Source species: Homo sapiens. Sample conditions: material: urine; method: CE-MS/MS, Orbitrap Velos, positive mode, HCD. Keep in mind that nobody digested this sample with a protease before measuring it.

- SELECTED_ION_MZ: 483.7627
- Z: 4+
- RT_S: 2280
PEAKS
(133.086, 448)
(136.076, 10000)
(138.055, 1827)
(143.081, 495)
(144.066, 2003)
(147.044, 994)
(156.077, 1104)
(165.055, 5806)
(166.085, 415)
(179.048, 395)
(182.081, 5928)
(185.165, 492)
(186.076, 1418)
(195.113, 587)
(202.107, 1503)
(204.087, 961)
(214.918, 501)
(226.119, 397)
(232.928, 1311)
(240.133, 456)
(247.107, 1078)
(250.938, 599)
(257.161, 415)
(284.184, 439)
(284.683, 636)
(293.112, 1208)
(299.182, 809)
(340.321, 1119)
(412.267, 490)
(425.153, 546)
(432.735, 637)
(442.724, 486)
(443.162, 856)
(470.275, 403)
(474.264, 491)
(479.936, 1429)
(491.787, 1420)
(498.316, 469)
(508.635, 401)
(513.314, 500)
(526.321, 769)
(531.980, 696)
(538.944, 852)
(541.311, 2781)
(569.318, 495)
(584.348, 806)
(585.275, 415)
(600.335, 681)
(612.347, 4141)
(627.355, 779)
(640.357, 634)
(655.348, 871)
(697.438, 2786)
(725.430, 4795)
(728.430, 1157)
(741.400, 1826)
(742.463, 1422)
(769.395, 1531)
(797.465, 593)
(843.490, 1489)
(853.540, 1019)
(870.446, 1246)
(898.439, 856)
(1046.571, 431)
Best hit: AARLEALKENGGARLAEY (prob. 99%)
Molecular formula: C83H138N26O27
Error: -0.4 ppm
Bond coverage: 9 of 17
Neutral mass: 1931.022 Da
Identified fragments: y1 at 182.08, b2 at 143.08, b3 at 299.18, b4 at 412.27, b5 at 541.31, b6 at 612.35, b7 at 725.43, b9++ at 491.79, b14+++ at 479.94, y2-H2O at 293.11, a5 at 513.31, a6 at 584.35, a7 at 697.44, internal ARLE at 470.28, immonium Y at 136.08